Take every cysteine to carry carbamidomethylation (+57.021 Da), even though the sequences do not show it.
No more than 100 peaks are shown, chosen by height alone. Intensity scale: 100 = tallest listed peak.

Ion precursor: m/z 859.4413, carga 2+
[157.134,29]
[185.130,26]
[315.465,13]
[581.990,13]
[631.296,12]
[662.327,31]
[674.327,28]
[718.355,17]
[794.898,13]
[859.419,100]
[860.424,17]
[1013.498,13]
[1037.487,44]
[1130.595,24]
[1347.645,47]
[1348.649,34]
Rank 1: AIVSPGGVGFDINCGVR
Posterior probability: 0.90
Monoisotopic mass: 1716.8617 Da
Error: +3.7 ppm
Backbone bonds with an ion: 4 of 16
Measured neutral mass: 1716.868 Da
Ions assigned:
1347.645: y13
1037.487: y9
1348.649: y13 isotope
157.134: a2
674.327: y13 2+
185.130: b2
718.355: y6

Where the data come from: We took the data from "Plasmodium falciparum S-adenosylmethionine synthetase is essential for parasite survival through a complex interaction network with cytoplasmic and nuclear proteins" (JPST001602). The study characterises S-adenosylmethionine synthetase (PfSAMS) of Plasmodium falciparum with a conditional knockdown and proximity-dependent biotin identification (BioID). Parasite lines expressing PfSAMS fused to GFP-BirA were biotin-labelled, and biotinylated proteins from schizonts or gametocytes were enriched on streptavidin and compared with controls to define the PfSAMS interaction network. Experimental condition: organism: Plasmodium falciparum; strain: NF54; extract: streptavidin pull-down of biotinylated proteins; method: nanoLC-MS/MS Orbitrap Exploris 480 DDA positive mode. Cleaved with trypsin. The spectra were recorded with HCD fragmentation.